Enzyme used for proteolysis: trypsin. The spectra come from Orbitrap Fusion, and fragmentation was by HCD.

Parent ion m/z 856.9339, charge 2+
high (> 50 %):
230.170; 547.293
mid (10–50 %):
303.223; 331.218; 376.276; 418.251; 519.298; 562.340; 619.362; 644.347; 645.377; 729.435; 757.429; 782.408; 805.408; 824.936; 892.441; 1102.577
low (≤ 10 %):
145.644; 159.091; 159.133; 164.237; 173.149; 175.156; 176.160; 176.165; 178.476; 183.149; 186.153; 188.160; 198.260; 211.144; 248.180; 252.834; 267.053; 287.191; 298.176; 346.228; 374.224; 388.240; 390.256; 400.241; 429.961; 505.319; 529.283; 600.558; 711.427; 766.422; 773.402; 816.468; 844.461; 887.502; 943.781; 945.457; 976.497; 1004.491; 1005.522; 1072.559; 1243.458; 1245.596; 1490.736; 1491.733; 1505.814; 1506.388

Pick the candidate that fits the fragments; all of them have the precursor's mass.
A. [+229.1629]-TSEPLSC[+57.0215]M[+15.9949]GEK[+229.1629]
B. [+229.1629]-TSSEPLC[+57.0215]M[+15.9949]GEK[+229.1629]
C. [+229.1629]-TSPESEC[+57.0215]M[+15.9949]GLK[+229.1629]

The answer is A.

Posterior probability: 99%
Peak annotations:
183.149 internal PL-CO
211.144 internal PL
230.170 cleaved tag
298.176 internal PLS
303.223 a1
331.218 b1
376.276 y1
390.256 a2
400.241 b2-H2O
418.251 b2
505.319 y2
519.298 a3
529.283 b3-H2O
547.293 b3
562.340 y3
644.347 b4
645.377 y4-CH4SO
729.435 a5
757.429 b5
805.408 y5-CH4SO
816.468 a6
824.936 prec-CH4SO(2+)
844.461 b6
892.441 y6-CH4SO
976.497 a7
1004.491 b7
1005.522 y7-CH4SO
1102.577 y8-CH4SO